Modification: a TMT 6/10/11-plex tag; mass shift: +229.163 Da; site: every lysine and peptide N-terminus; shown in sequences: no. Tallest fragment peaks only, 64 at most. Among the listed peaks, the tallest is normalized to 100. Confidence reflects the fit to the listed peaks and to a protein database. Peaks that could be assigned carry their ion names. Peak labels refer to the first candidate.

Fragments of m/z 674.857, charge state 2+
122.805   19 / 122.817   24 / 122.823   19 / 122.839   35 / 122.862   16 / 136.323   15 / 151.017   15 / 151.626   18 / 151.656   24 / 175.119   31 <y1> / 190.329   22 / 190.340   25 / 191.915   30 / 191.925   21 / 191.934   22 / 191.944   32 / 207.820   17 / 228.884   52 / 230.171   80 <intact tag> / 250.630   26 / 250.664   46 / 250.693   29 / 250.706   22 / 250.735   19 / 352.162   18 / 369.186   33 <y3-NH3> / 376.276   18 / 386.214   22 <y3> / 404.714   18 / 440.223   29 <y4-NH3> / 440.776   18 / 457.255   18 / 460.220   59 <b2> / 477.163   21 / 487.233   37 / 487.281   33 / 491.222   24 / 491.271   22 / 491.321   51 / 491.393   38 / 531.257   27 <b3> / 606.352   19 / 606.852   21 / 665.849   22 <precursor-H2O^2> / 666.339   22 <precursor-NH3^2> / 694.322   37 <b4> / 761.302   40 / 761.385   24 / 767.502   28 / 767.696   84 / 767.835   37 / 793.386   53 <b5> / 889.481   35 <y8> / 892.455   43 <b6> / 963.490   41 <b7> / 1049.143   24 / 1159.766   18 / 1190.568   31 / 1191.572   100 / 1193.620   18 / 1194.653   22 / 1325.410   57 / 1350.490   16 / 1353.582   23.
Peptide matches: {"DDAYVVAPNR": 0.99}
Modified residues: only the fixed ones
Monoisotopic mass: 1347.6986 Da
Cleavages seen: 7 of 9
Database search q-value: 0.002
Observed mass: 1347.699 Da
Order not fixed by the main ion series: D1-D2, P8-N9

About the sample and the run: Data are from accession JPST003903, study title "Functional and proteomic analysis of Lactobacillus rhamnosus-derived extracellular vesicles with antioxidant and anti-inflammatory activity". The origin of the sample is Lacticaseibacillus rhamnosus. Conditions of this sample: strain: BS-Pro-8 (KCTC 15876BP); material: bacterial vesicles (extracellular vesicles and cell-derived vesicles, pooled); method: TMT 6-plex, nano-LC C18, Orbitrap Exploris 480; tmt channels: extracellular vesicles and cell-derived vesicles. The digestion used trypsin. Ions fragmented via HCD.